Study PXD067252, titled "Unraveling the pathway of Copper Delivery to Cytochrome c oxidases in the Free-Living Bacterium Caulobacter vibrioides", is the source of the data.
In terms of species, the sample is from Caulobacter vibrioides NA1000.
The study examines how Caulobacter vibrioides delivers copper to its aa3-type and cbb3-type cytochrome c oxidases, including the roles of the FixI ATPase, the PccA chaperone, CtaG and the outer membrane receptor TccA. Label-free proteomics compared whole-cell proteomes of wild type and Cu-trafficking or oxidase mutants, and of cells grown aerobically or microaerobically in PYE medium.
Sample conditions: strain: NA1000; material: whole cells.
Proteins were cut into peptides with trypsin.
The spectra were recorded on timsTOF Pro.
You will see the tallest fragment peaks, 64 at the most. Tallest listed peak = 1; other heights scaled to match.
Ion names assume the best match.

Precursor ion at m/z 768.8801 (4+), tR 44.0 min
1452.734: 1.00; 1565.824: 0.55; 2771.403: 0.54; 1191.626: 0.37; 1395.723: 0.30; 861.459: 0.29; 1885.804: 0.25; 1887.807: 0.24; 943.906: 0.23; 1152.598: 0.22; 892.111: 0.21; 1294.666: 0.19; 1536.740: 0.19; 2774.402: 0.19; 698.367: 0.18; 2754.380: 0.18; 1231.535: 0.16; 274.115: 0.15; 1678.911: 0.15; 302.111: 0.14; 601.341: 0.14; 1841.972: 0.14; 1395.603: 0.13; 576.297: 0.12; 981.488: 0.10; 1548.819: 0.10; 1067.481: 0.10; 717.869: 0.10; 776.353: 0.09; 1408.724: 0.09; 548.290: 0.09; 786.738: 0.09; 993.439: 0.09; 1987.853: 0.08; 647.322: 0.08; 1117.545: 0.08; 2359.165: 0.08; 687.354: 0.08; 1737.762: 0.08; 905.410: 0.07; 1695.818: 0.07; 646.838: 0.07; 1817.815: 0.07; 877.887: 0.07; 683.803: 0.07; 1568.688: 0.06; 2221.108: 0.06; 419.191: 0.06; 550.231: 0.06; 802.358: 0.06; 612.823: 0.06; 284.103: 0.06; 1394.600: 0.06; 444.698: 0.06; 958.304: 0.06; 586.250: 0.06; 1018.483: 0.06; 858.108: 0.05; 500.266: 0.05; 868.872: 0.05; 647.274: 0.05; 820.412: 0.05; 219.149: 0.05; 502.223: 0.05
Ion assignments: 601.341 y5 | 861.459 y7 +PY | 548.290 y9²⁺ +PH | 1152.598 y10 +G | 1294.666 y12 +AA | 1395.723 y13 +T | 698.367 y13²⁺ | 1452.734 y14 +G | 1565.824 y15 +I | 1678.911 y16 +L | 1841.972 y17 +Y | 2221.108 y20 +DTY | 786.738 y21³⁺ +H | 2771.403 y25 | 302.111 b2 +DW | 502.223 b4 +VT | 1231.535 b10 | 1394.600 b11 +Y | 981.488 y8-NH3 | 717.869 y14-H2O²⁺ | 1548.819 y15-NH3 | 2754.380 y25-NH3 | 284.103 b2-H2O | 274.115 a2 | 687.354 PYPVMV internal
Rank 1: DWVTNVHDTYYLIGTAAGPHPYPVMVR, 99%
Mods: none
Chemical formula: C142H206N36O39S
Calculated monoisotopic mass: 3071.4964 Da
Mass error: -1.6 ppm
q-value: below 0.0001
Protein's organism: Caulobacter vibrioides